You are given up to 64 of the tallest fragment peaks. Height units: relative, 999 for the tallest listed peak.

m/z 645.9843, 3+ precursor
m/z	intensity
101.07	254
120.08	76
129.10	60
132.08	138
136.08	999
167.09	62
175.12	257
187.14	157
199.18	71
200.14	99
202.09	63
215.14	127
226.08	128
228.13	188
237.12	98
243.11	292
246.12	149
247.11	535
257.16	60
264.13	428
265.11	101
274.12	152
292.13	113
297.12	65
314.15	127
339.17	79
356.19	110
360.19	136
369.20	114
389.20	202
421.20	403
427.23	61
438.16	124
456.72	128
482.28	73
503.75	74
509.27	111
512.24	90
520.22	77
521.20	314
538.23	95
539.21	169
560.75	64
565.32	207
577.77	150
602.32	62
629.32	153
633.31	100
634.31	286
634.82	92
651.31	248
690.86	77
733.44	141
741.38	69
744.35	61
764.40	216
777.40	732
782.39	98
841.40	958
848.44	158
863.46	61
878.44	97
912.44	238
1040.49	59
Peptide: QYYTLLNQAPDM[+15.9949]LH[+57.0215]R
Chance of being right: 0.90
PTMs: oxidation on M12 and carbamidomethylation on H14; Species: Homo sapiens; Order taken from the database: Q1-Y2
Fragment matches:
175.12,y_1
369.20,y_2
482.28,y_3
629.32,y_4
744.35,y_5
841.40,y_6
421.20,y_6++
912.44,y_7
456.72,y_7++
1040.49,y_8
577.77,y_9++
634.31,y_10++
690.86,y_11++
741.38,y_12++
292.13,b_2
565.32,y_4-CH4SO
777.40,y_6-CH4SO
389.20,y_6-CH4SO++
848.44,y_7-CH4SO
512.24,y_8-NH3++
602.32,y_10-CH4SO++
274.12,b_2-H2O
438.16,b_3-NH3
538.23,b_4-H2O
539.21,b_4-NH3
651.31,b_5-H2O
764.40,b_6-H2O
878.44,b_7-H2O
101.07,a_1
264.13,a_2
187.14,int TL-CO
200.14,int LN-CO
215.14,int TL
228.13,int LN
243.11,int NQ
314.15,int NQA
356.19,int LNQ
427.23,int LNQA
136.08,imm Y

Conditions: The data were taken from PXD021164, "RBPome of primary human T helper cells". The sample was sourced from Homo sapiens. Proteolytic enzyme: trypsin. Mass spectrometer: Q Exactive HF. Fragmentation method: HCD.